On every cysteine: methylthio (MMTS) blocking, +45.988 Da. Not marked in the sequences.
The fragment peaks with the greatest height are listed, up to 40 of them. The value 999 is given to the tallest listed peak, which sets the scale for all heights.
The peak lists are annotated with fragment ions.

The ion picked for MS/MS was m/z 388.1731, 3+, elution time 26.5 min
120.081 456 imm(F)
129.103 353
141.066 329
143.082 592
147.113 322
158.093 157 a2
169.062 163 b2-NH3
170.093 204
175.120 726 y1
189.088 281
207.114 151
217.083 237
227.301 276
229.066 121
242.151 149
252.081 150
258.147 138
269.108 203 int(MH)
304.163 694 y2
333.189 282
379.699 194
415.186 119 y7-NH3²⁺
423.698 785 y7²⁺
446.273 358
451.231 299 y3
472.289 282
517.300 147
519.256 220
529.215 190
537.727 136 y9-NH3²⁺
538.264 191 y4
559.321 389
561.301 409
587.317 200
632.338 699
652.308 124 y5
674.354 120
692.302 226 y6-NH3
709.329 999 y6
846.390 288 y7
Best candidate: ANMHGNSFER
Confidence in the match: 99%
Close rivals: n/a
Modifications: none
Chemical formula: C47H71N17O16S
Calculated monoisotopic mass: 1161.4985 Da
Precursor error: -0.9 ppm
Explained intensity: 45%
Bond coverage: 7 of 9
Order not shown by the fragments: A1-M3

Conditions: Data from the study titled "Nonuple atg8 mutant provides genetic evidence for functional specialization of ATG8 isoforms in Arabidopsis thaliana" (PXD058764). Sample: Arabidopsis thaliana. The study tests whether the nine ATG8 isoforms of Arabidopsis thaliana have specialised functions, using a nonuple atg8 mutant complemented with single isoforms. Proximity labelling proteomics (TurboID fused to ATG8A or ATG8H, with TurboID alone as control) in seedlings under nitrogen starvation or control medium identifies isoform-specific interactors. Conditions of this sample: strain: Col-0; material: seedlings, 7-day-old; extract: streptavidin pull-down of biotinylated proteins, on-bead trypsin digest. Digested with trypsin. Spectra were recorded on Orbitrap Exploris 480 using HCD fragmentation.